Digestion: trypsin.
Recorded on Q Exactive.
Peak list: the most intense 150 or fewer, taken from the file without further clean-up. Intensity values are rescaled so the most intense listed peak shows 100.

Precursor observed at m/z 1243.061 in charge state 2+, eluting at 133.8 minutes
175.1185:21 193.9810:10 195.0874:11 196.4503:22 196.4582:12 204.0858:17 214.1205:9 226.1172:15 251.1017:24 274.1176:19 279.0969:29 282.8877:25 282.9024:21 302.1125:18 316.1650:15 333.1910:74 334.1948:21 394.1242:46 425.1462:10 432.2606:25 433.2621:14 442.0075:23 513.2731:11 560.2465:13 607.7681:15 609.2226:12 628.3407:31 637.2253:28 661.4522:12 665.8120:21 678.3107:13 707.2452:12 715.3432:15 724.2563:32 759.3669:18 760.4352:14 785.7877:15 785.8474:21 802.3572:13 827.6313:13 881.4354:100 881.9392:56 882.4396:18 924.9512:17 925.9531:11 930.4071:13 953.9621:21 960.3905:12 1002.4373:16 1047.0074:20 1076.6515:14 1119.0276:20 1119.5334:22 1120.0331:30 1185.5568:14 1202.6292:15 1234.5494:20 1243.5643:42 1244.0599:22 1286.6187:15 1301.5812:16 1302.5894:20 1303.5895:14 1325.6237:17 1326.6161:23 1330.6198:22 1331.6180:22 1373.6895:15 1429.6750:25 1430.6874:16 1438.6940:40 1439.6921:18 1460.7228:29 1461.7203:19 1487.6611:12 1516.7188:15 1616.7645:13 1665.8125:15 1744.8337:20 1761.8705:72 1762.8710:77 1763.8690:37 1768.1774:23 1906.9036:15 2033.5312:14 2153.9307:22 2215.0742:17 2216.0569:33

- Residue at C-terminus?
  Lysine [K].

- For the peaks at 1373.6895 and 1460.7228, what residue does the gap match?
  Gap: 87.0333 | Match: serine (S) | Residue mass: 87.0320

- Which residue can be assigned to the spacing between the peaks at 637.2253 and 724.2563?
  The observed gap, 87.0310, agrees with the residue mass of serine (S), 87.0320.

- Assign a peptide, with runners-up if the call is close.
  DYDWGSPGFSGNTGHFTQVVWK
ID confidence: almost certain, 99%
Alternatives: none found

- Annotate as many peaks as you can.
  y2 (333.1910); y3 (432.2606); y6 (760.4352); y10 (1202.6292); y12 (1373.6895); y13 (1460.7228); y16 (1761.8705); y16++ (881.4354); y17++ (924.9512); y21++ (1185.5568); b2 (279.0969); b3 (394.1242); b5 (637.2253); b6 (724.2563); y2-NH3 (316.1650); y16-NH3 (1744.8337); a2 (251.1017); parent-NH3++ (1234.5494); int(PGFSGN) (560.2465); y2 isotope (334.1948); y3 isotope (433.2621); y16++ isotope (881.9392); y16++ 2nd isotope (882.4396); y13 isotope (1461.7203); y16 isotope (1762.8710); y16 2nd isotope (1763.8690)

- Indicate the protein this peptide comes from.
  Im:7150988 (LOC115581205, A0A671YVP4), residues 86 to 107.

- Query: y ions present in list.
  y2, y3, y6, y10, y12, y13, y16, y17 and y21.